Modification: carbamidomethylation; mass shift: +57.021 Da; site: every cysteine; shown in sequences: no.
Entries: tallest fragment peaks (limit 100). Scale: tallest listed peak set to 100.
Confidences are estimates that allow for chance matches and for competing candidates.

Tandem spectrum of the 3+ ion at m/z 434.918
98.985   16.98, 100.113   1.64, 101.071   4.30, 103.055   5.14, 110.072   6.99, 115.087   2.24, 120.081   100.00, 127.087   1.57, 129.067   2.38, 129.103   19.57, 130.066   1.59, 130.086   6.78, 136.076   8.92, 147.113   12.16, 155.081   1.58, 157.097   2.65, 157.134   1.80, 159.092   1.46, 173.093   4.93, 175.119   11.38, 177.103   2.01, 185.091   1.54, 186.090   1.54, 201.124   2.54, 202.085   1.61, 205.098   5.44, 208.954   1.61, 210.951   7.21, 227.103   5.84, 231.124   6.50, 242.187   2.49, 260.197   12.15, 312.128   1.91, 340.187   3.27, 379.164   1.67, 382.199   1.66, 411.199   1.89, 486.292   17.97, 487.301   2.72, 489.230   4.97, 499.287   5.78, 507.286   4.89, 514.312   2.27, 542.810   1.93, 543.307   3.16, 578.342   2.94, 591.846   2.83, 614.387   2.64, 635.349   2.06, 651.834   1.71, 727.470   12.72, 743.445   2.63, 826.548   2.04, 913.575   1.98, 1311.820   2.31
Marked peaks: 147.113 y1; 260.197 y2; 486.292 y4; 614.387 y5; 727.470 y6; 826.548 y7; 913.575 y8; 514.312 y9^2; 578.342 y11^2; 205.098 b2; 129.103 y1-18; 130.086 y1-17; 242.187 y2-18; 177.103 a2; 101.071 internal GA-28; 129.067 internal GA; 202.085 internal NS; 227.103 internal PE; 340.187 internal PEI; 120.081 imm F
Possible sequences: {"FGANSVLKPEIK": 0.99}
PTMs: none | Formula: C60H99N15O17 | Calculated monoisotopic mass: 1301.7343 Da | Intensity explained: 63% | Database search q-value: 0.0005 | Measured neutral mass: 1301.732 Da | Residues whose order the peaks leave open: P9-E10

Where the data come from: Protease: trypsin. Data were collected with HCD fragmentation on Q Exactive.